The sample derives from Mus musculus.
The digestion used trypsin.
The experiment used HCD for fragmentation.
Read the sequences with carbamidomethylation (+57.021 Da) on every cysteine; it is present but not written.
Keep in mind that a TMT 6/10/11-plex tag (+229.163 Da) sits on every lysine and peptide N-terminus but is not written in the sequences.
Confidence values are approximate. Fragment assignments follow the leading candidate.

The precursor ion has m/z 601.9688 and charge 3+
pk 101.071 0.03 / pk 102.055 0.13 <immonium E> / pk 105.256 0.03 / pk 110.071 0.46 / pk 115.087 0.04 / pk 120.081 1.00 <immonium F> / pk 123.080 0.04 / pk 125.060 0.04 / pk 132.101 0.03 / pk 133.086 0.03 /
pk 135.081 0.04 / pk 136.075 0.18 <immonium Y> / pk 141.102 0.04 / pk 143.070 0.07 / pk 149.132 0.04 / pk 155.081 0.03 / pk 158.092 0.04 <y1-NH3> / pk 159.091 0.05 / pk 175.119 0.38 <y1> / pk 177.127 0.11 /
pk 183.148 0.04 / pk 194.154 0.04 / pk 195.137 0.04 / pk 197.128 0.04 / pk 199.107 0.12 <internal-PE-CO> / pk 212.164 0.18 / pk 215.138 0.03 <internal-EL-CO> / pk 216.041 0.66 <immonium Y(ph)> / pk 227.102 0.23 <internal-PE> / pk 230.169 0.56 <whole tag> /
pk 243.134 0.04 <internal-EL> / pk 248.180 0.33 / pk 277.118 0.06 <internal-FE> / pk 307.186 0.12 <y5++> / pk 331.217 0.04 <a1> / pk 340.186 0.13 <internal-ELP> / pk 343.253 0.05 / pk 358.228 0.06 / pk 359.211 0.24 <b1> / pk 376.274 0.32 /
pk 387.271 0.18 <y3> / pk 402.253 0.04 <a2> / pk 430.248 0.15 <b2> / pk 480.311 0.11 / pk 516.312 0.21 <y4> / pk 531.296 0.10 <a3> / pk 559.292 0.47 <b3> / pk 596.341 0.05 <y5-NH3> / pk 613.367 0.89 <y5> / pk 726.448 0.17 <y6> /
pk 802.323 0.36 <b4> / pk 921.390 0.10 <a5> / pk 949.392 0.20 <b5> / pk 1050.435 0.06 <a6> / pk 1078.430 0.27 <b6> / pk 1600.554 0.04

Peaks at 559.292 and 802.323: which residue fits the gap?
Gap: 243.031 | Match: tyrosine (Y) with phosphorylation | Residue mass: 243.030

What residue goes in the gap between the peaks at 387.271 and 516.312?
Gap 129.041: glutamate (E), residue mass 129.043.

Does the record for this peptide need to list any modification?
Yes, phosphorylation on Y4.

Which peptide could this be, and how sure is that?
1. EAEY(+79.97)FELPELVR (99%)

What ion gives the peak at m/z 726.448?
At m/z 726.448: y6, corresponding to the last 6 residues (LPELVR), charge 1+.

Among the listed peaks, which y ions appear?
y1, y3, y4, y5 and y6.

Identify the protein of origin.
BTB/POZ domain-containing protein KCTD12 (Kctd12, Q6WVG3), residues 116 to 127.

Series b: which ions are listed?
b1, b2, b3, b4, b5 and b6.